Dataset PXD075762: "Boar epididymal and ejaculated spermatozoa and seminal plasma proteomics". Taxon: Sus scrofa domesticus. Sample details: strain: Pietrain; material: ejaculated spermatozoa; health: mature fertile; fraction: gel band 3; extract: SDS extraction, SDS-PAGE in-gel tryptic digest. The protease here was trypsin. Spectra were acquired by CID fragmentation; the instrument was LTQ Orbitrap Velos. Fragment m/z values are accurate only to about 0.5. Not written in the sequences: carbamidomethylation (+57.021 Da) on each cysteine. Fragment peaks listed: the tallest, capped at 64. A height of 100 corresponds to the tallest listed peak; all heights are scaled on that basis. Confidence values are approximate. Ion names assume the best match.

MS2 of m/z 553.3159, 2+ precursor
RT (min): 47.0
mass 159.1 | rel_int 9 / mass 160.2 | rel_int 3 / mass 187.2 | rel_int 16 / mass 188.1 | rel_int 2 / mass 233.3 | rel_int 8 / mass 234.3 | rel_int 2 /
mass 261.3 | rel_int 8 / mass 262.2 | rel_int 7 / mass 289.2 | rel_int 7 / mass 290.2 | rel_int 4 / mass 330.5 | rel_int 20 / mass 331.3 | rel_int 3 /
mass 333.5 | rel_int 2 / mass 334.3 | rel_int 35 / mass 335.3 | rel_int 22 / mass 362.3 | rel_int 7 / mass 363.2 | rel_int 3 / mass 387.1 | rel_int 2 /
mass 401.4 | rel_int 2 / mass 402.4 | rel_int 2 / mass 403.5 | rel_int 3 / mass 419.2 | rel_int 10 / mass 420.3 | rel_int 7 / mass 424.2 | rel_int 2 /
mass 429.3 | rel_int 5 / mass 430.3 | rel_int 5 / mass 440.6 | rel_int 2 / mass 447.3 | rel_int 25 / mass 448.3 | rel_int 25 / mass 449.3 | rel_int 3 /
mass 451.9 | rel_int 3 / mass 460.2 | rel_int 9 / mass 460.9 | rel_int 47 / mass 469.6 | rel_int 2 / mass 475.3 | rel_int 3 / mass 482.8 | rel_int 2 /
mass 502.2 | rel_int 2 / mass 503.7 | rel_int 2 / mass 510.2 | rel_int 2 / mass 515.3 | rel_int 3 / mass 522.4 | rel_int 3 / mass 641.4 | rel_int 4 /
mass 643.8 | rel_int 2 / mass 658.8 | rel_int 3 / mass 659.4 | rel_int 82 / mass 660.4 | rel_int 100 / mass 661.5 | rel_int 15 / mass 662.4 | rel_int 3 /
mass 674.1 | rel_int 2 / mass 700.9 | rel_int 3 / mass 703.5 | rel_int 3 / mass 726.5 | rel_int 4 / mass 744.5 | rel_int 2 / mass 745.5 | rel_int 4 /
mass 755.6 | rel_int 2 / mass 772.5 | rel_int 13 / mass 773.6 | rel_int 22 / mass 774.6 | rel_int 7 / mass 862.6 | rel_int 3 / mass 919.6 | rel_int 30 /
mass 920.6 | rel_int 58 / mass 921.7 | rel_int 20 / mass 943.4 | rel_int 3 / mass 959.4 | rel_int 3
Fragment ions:
362.3,y3 +SQK
659.4,y6 +PTV
330.5,y6++
772.5,y7 +L
919.6,y8 +F
460.2,y8++
187.2,b2 +SV
334.3,b3 +F
447.3,b4 +L
744.5,b7 +PTV
641.4,y6-H2O
429.3,b4-H2O
726.5,b7-H2O
159.1,a2
419.2,a4
Candidate: SVFLPTVSQK
Confidence: near certain
Chemical formula: C51H84N12O15 | Explained intensity: 38% | Bond coverage: 4 of 9 | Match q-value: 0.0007